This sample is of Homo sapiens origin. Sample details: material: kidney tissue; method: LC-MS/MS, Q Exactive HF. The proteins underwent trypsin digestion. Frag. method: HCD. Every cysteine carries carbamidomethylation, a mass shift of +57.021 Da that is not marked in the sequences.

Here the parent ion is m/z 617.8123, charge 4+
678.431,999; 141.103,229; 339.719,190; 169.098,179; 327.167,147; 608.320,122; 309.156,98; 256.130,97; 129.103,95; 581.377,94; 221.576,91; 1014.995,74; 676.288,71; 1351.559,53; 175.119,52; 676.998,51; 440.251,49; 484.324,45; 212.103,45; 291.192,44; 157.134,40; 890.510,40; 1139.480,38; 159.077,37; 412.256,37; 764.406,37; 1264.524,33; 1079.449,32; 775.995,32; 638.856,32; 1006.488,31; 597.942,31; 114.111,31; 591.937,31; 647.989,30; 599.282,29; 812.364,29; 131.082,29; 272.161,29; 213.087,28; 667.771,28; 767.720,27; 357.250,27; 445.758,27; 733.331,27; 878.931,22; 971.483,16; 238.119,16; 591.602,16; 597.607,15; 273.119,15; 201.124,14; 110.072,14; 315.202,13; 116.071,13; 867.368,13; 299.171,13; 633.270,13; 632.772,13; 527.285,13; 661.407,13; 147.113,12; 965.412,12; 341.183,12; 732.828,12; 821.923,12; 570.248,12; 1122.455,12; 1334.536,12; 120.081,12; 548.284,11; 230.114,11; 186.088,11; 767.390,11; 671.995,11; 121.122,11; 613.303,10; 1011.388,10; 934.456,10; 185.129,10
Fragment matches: 175.119 y(1) +R | 484.324 y(4) +PVL | 581.377 y(5) +P | 291.192 y(5)++ | 678.431 y(6) +P | 339.719 y(6)++ | 890.510 y(8) +PD | 445.758 y(8)++ | 638.856 y(12)++ | 764.406 y(14)++ +NH | 821.923 y(15)++ +N[Deamidated] | 548.284 y(15)+++ | 971.483 y(18)++ +GQN | 647.989 y(18)+++ | 1014.995 y(19)++ +S | 676.998 y(19)+++ | 767.390 y(22)+++ +SAI | 169.098 b(2) +PA | 256.130 b(3) +S | 327.167 b(4) +A | 440.251 b(5) +I | 527.285 b(6) +S | 597.607 b(18)+++ | 661.407 y(6)-NH3 | 934.456 y(17)-NH3++ | 1006.488 y(19)-NH3++ | 238.119 b(3)-H2O | 309.156 b(4)-H2O | 141.103 a(2) | 299.171 a(4) | 412.256 a(5) | 131.082 internal-AS-CO | 157.134 internal-AI-CO | 159.077 internal-AS | 185.129 internal-AI | 186.088 internal-GQ | 201.124 internal-IS | 212.103 internal-ASA-H2O | 213.087 internal-PD | 230.114 internal-ASA | 272.161 internal-SAI | 273.119 internal-SGQ | 341.183 internal-KPD | 110.072 immonium H | 597.942 b(18)+++ isotope | 767.720 y(22)+++ isotope
Potential peptides:
1. PASAISGQNN[Deamidated]NHSGNKPDPPPVLR (0.80)
2. PASAISGQNNN[Deamidated]HSGNKPDPPPVLR (0.10)
3. PASAISGQN[Deamidated]NNHSGNKPDPPPVLR (0.10)
From protein: Ensconsin (MAP7, Q14244) | Protein's organism: Homo sapiens